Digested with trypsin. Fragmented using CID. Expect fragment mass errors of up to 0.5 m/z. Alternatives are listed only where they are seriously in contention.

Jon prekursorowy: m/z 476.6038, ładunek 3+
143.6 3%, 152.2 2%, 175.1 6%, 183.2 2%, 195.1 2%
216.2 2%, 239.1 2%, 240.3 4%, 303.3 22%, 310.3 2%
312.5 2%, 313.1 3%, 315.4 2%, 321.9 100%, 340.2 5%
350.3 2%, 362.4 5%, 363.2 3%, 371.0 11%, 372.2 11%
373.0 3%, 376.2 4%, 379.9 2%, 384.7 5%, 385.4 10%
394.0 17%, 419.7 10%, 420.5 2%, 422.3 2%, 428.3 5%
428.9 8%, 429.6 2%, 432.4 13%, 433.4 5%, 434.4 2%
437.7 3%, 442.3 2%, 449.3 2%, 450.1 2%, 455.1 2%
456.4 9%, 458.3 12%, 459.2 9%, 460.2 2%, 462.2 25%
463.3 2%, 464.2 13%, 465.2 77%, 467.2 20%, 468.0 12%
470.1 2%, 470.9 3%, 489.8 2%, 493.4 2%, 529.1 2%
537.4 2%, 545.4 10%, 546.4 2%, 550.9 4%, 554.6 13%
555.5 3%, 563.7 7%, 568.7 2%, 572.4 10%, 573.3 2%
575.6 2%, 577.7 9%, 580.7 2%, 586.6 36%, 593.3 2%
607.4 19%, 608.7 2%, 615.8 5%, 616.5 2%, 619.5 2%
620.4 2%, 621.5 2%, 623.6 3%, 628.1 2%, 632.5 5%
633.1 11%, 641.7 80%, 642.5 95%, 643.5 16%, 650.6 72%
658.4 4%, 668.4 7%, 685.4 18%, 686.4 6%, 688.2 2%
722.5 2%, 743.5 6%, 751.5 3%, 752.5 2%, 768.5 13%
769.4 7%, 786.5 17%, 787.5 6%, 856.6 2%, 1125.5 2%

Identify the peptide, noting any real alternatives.
1. KQWELTPLEKR (prob. 0.99)

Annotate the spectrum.
y2^2+: 152.2
y1: 175.1
y2: 303.3
y5^2+: 321.9
b6^2+: 394.0
y7^2+: 428.9
y3: 432.4
y3 iso1: 433.4
b7^2+: 442.3
y8^2+: 493.4
y4: 545.4
y4 iso1: 546.4
b9-H2O^2+: 554.6
b4: 572.4
b4 iso1: 573.3
y9^2+: 586.6
y5: 642.5
y5 iso1: 643.5
y10^2+: 650.6
b5: 685.4
b5 iso1: 686.4
y6: 743.5
b6-H2O: 768.5
b6-H2O iso1: 769.4
b6: 786.5
b6 iso1: 787.5
y7: 856.6

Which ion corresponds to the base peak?
m/z 321.9: y5^2+, the last 5 residues (PLEKR), charge 2+.